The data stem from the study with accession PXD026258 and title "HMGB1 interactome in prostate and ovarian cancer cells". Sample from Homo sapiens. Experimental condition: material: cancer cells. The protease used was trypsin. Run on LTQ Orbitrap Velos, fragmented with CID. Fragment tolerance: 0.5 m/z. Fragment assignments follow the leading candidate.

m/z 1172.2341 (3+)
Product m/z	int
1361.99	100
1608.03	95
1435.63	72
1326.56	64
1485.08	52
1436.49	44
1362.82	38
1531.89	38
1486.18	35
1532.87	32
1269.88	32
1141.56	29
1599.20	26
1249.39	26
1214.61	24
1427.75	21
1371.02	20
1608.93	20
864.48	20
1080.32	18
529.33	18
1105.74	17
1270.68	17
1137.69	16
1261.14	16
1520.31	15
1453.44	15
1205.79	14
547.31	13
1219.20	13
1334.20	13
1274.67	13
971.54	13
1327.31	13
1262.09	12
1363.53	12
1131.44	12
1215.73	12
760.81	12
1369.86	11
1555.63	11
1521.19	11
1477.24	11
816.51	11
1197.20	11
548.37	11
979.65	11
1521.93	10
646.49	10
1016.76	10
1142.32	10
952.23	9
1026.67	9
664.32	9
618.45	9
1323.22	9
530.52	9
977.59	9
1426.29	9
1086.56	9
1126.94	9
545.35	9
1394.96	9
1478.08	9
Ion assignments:
  1214.61 y11
  1531.89 y14
  1205.79 y22 2+
  1269.88 y23 2+
  1326.56 y24 2+
  1435.63 y26 2+
  1485.08 y27 2+
  1520.31 y28 2+
  547.31 b5
  646.49 b6
  864.48 b8
  977.59 b9
  529.33 b5-H2O
  1105.74 b10 or y20 2+
  1361.99 y25 2+ or y12
  1532.87 y14 13C
Candidate sequences:
* [+26.0157]-FQSSAVM[+15.9949]ALQEACEAYLVGLFEDTNLCAIHAK (prob. 35%)
Measured neutral mass: 3513.680 Da